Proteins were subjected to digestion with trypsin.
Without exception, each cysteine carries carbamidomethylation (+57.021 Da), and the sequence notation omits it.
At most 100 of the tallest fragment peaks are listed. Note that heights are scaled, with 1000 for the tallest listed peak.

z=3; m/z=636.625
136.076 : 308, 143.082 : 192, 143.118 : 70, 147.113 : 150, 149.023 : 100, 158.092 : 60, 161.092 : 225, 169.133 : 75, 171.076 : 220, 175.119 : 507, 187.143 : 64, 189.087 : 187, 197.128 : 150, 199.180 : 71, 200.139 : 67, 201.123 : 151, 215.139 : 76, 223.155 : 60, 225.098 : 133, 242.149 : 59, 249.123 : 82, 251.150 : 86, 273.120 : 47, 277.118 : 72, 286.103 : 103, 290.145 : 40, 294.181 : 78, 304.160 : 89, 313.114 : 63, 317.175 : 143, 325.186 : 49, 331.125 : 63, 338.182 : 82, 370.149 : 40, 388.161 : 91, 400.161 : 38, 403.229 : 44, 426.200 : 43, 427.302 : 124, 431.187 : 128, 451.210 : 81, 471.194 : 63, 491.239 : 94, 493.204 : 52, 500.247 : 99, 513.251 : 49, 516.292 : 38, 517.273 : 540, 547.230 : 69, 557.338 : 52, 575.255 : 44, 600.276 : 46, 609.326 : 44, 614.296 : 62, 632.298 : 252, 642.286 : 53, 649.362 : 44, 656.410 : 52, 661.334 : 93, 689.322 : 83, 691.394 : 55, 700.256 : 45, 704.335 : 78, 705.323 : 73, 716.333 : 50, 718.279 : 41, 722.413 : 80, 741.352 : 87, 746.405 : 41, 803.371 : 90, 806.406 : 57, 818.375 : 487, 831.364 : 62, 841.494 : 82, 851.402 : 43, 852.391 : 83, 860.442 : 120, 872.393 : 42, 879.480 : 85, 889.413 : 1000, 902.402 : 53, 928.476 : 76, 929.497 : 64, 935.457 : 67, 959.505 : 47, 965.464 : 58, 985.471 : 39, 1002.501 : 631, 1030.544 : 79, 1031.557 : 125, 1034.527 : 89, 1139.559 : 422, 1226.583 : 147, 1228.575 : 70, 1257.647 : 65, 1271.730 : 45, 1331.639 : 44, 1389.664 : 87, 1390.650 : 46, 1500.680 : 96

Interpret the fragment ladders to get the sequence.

Precursor record: m/z 636.625 | charge 3+ | neutral mass 1906.853 Da.

From a start of water plus a proton (19.018), the y ions read from the C-terminal end:
y1 175.119: +156.101 = R
y2 290.145: +115.026 = D
y3 403.229: +113.084 = L/I
y4 517.273: +114.044 = N
y5 632.298: +115.025 = D
y6 818.375: +186.077 = W
y7 889.413: +71.038 = A
y8 1002.501: +113.088 = L/I
y9 1139.559: +137.058 = H
y10 1226.583: +87.024 = S
y11 1389.664: +163.081 = Y
What remains between the final y ion and the whole peptide (MH+)? 518.20 = a stretch of undetermined residues

That gives [518.20]YSHLAWDNLDR; these steps do not settle the rest. Mass does not tell L from I, so L stands for either.

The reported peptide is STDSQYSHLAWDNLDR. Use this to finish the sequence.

518.20: STDSQ, 518.197 by calculation
The peptide's calculated mass is 1906.845 Da.

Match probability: 0.99
Ions assigned: imm. Y 136.076 | y1-NH3 158.092 | a2 161.092 | b2-H2O 171.076 | y1 175.119 | b2 189.087 | internal HL-CO 223.155 | internal SH 225.098 | internal HL 251.150 | y2-NH3 273.120 | b3-H2O 286.103 | y2 290.145 | internal DSQ-H2O 313.114 | internal DSQ 331.125 | internal SHL 338.182 | internal YSH-H2O 370.149 | internal YSH 388.161 | y3 403.229 | y4-NH3 500.247 | y4 517.273 | y5-H2O 614.296 | y5 632.298 | y6 818.375 | y7-NH3 872.393 | y7 889.413 | y15-NH3 2+ 902.402 | y8-NH3 985.471 | y8 1002.501 | y9 1139.559 | y10 1226.583 | y11 1389.664 | y12-NH3 1500.680